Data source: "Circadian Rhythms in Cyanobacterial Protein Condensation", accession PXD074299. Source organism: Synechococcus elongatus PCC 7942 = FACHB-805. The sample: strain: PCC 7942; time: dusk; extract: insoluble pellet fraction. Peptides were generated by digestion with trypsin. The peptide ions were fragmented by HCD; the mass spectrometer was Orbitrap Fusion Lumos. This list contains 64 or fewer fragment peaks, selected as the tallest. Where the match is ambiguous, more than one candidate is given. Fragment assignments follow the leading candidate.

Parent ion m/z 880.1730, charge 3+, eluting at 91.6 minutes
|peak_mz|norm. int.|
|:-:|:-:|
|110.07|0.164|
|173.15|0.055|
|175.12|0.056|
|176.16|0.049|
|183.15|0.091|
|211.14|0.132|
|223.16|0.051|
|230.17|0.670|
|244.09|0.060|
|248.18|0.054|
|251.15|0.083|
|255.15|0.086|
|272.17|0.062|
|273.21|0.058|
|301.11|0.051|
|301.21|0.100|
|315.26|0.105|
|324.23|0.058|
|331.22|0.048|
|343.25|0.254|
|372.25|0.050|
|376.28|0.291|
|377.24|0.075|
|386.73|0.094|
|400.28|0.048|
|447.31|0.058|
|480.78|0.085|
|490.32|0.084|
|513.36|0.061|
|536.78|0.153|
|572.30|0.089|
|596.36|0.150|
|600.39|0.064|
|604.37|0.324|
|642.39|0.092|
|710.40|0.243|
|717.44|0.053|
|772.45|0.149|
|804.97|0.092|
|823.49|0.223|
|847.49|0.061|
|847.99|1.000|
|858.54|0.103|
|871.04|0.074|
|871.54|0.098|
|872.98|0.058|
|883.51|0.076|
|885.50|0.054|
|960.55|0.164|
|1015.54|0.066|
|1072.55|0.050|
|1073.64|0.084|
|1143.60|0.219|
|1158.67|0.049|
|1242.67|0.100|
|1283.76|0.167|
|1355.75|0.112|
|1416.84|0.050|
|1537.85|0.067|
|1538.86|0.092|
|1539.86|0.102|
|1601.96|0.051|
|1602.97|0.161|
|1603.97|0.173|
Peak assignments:
- 376.28: y1 +K(+229.16)
- 596.36: y3 +GY
- 710.40: y4 +N
- 823.49: y5 +L
- 960.55: y6 +H
- 480.78: y6^2
- 1073.64: y7 +L
- 1283.76: y9 +PI
- 642.39: y9^2
- 377.24: b1 +(+229.16)-F
- 490.32: b2 +L
- 604.37: b3 +N
- 772.45: b5 +PA
- 1015.54: b7 +QD
- 1072.55: b8 +G
- 1143.60: b9 +A
- 1242.67: b10 +V
- 1355.75: b11 +L
- 244.09: int. DGA
- 301.11: int. QDG
- 324.23: int. LPI
- 110.07: immonium H
- 230.17: intact tag
Sequence: (+229.16)-FLNPAQDGAVLPILHLNGYK(+229.16) [confident]
Modifications: a TMT 6/10/11-plex tag on the N-terminus and a TMT 6/10/11-plex tag on K20 | Formula: C118[13C]8H198N28[15N]2O31 | Calculated mass: 2637.5048 Da | Matched intensity: 46% | Protein's organism: Synechococcus elongatus | Neutral mass: 2637.497 Da | Residues the ladder does not order: P4-A5, Q6-D7, P12-I13, G18-Y19